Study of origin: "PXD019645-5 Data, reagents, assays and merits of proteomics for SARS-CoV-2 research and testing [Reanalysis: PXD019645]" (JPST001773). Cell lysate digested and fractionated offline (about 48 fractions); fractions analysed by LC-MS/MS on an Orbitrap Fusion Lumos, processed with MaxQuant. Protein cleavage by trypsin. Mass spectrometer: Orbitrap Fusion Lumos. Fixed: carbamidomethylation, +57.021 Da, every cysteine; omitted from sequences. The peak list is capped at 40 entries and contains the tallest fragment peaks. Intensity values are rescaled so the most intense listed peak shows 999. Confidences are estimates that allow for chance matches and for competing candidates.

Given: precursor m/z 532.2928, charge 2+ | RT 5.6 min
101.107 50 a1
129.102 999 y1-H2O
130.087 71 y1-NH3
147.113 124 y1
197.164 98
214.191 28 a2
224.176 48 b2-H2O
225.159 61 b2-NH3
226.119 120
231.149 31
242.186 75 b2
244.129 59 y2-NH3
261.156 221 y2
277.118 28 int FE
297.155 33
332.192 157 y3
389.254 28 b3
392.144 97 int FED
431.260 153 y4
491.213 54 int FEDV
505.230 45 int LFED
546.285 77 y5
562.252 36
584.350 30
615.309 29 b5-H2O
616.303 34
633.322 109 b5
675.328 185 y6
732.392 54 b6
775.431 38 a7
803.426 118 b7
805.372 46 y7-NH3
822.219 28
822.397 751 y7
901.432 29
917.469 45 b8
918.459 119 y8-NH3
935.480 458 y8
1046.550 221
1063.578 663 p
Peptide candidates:
* KLFEDVANK (prob. 99%)
PTMs: none | Formula: C48H78N12O15 | Share of listed intensity explained: 88% | Residues whose order the peaks leave open: none